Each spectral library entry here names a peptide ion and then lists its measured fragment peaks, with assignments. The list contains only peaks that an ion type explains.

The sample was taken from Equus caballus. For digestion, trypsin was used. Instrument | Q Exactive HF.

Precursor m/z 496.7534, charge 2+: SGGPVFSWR
145.061 (14) [b2+] | 155.082 (42) [internal GP] | 158.093 (14) [y1-NH3+] | 159.092 (7) [imm W] |
169.134 (45) [internal PV-CO] | 175.119 (44) [y1+] | 197.128 (13) [internal PV] | 274.118 (4) [internal SW] |
344.172 (6) [y2-NH3+] | 361.199 (6) [y2+] | 448.231 (29) [y3+] | 595.299 (100) [y4+] |
694.367 (39) [y5+] | 791.418 (7) [y6+] | 848.444 (5) [y7+]
Assignment confidence: very strong, 99%